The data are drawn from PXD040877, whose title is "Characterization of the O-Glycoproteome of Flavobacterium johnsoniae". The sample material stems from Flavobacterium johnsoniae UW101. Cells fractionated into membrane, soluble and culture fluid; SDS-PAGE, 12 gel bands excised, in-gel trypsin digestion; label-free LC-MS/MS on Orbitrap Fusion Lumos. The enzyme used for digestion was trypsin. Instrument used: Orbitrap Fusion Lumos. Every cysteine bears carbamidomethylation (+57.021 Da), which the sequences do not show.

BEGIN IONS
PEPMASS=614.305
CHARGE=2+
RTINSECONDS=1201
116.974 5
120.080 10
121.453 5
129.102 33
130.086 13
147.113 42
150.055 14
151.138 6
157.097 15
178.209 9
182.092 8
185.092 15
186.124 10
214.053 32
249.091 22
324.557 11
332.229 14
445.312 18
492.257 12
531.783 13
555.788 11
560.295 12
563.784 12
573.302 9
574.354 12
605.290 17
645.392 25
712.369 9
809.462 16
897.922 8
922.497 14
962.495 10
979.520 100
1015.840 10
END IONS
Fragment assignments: 147.113 [y1], 332.229 [y3], 445.312 [y4], 574.354 [y5], 645.392 [y6], 922.497 [y8], 979.520 [y9], 563.784 [y10²⁺], 249.091 [b2], 129.102 [y1-H2O], 130.086 [y1-NH3], 962.495 [y9-NH3], 531.783 [y10-CH4SO²⁺], 185.092 [b2-CH4SO], 186.124 [int(GK)]
Hits: {"TM[Oxidation]GNYAELGKK": 0.99}
Mods: oxidation on M2 | Calculated mass: 1226.5965 Da | Intensity explained: 62% | Bond coverage: 8 of 10 | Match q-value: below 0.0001 | Neutral mass: 1226.595 Da